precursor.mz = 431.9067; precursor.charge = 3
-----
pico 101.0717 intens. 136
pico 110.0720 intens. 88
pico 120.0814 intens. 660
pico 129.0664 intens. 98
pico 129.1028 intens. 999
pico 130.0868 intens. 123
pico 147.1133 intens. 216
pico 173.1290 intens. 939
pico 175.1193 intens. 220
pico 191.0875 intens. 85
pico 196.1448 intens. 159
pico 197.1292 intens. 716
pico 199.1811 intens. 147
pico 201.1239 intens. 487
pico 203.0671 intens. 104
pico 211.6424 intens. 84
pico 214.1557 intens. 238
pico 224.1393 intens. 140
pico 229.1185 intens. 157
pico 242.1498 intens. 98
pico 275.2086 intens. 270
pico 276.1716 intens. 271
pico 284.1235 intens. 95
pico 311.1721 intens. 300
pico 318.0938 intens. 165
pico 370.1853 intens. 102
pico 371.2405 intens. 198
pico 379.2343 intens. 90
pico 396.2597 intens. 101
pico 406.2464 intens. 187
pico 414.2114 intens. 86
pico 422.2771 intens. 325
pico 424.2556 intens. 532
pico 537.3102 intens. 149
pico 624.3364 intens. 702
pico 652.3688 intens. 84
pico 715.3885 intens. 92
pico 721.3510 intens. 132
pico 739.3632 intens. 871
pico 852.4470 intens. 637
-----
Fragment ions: 147.11 y1; 275.21 y2; 422.28 y3; 211.64 y3++; 624.34 y5; 739.36 y6; 370.19 y6++; 852.45 y7; 242.15 b2; 129.10 y1-H2O; 130.09 y1-NH3; 721.35 y6-H2O; 224.14 b2-H2O; 311.17 b3-H2O; 424.26 b4-H2O; 652.37 b6-H2O; 101.07 a1; 214.16 a2; 173.13 LS-CO internal; 201.12 LS internal; 203.07 DS internal; 229.12 LD internal; 276.17 FK internal; 318.09 DSD internal; 120.08 immonium F
Interpretation: QLSLLDSDFKK
Estimated confidence: 0.99
Other contenders: none
Modified residues: none
Monoisotopic mass: 1292.6976 Da
Precursor error: +0.5 ppm
Matched intensity: 78%
Bonds covered: 7 of 10
Protein match: Heparin-binding hemagglutinin (SRIMR7_16765, A0ABY3Z1H7)
Residues: 78-88

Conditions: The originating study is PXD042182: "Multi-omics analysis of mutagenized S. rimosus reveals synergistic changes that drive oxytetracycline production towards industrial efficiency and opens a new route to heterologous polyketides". Source organism: Streptomyces rimosus subsp. rimosus. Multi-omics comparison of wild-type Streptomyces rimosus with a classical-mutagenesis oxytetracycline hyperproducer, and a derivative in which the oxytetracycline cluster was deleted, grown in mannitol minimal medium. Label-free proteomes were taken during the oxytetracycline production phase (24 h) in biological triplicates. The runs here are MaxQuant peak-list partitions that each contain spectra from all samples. Recorded for this sample: material: cells. The peptides result from digestion with trypsin. Measurements were performed with Q Exactive HF as the instrument. Multiply charged fragments may be listed at their singly charged m/z, since the data were charge-deconvoluted.